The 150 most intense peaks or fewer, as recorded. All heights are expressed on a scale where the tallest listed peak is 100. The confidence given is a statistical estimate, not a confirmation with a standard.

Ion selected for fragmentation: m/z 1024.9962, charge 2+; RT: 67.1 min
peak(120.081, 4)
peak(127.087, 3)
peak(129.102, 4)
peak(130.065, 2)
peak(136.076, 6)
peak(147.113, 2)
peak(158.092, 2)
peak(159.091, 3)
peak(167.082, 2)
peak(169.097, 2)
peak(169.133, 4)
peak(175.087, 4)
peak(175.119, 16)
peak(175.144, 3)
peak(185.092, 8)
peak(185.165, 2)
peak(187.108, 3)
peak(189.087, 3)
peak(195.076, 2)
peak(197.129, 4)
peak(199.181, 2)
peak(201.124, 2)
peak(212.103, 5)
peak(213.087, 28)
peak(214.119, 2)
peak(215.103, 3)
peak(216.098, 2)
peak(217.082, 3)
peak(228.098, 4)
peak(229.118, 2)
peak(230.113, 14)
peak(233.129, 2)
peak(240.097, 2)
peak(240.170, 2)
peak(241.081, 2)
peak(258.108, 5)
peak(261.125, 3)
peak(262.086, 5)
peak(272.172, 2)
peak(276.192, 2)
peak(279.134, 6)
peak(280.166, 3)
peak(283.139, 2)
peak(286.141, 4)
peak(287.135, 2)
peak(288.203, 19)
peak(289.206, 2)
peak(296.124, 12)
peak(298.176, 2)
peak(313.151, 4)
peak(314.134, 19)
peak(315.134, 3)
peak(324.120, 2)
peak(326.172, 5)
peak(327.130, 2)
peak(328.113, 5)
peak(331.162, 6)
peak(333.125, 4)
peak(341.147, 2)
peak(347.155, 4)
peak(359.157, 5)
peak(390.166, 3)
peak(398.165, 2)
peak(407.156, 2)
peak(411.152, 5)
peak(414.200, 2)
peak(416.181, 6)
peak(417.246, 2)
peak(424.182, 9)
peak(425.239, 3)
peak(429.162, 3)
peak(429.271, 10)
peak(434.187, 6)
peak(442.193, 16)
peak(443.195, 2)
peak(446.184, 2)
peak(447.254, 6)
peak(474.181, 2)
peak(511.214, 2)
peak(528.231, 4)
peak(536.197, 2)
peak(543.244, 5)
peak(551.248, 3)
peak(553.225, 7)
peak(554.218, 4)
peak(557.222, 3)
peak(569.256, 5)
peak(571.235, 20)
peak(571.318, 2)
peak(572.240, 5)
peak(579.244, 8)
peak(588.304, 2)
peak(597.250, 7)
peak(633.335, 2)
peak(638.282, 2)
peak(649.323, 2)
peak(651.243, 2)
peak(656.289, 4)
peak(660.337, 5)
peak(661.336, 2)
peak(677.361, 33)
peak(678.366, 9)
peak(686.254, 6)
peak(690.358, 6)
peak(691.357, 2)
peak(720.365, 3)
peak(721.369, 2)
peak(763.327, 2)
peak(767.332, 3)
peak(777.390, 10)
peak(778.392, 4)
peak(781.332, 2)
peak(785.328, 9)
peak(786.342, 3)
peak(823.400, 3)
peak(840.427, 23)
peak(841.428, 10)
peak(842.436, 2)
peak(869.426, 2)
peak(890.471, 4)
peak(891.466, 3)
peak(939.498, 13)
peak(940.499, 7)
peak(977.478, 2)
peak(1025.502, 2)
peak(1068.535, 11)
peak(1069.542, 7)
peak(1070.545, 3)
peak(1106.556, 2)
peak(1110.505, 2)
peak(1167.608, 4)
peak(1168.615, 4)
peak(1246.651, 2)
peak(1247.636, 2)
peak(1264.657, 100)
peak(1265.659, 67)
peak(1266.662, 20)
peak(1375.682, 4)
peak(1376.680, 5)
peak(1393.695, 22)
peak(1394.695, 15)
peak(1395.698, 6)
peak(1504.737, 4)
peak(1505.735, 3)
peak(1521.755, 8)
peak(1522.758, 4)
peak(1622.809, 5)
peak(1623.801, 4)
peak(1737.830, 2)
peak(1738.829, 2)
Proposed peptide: VDPDTQEPVEVYPYEIR
ID confidence: confident, 99%
PTMs: none; Molecular formula: C92H137N21O32; Theoretical neutral mass: 2047.9739 Da; From protein: RNB domain-containing protein (PTSG_02410, F2U245); Location: 723-739; Species: Salpingoeca rosetta; Precursor neutral mass: 2047.978 Da; Order not fixed by the main ion series: V1-D2, P13-Y14
Interpreted peaks:
136.076  imm Y
158.092  y1-NH3
169.133  internal-PV-CO
175.119  y1
185.092  internal-DP-CO
187.108  a2
189.087  internal-DT-CO
197.129  internal-PV
201.124  internal-VE-CO
212.103  internal-TQ-H2O
213.087  internal-DP
215.103  b2
217.082  internal-DT
229.118  internal-VE
230.113  internal-TQ
233.129  internal-YP-CO
240.097  internal-QE-H2O
258.108  internal-QE
261.125  internal-YP
288.203  y2
289.206  y2 13C
296.124  internal-PDT-H2O
314.134  internal-PDT
326.172  internal-EPV
328.113  internal-DPD
341.147  internal-TQE-H2O
359.157  internal-TQE
390.166  internal-PYE
417.246  y3
425.239  internal-PVEV
429.162  internal-DPDT
442.193  internal-PDTQ
443.195  internal-PDTQ 13C
474.181  internal-DTQE
528.231  b5
571.235  internal-PDTQE
572.240  internal-PDTQE 13C
588.304  internal-PVEVY
638.282  b6-H2O
656.289  b6
660.337  y5-NH3
661.336  y5-NH3 13C
677.361  y5
678.366  y5 13C
785.328  b7
823.400  y6-NH3
840.427  y6
841.428  y6 13C
842.436  y6 13C2
869.426  y14(2+)
939.498  y7
940.499  y7 13C
1068.535  y8
1069.542  y8 13C
1070.545  y8 13C2
1110.505  b10
1167.608  y9
1168.615  y9 13C
1246.651  y10-H2O
1247.636  y10-NH3
1264.657  y10
1265.659  y10 13C
1266.662  y10 13C2
1375.682  y11-H2O
1376.680  y11-NH3
1393.695  y11
1394.695  y11 13C
1395.698  y11 13C2
1504.737  y12-NH3
1505.735  y12-NH3 13C
1521.755  y12
1522.758  y12 13C
1622.809  y13
1623.801  y13 13C
1737.830  y14
1738.829  y14 13C

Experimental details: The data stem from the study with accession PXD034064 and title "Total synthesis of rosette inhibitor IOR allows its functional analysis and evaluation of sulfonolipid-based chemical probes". The sample was digested using trypsin.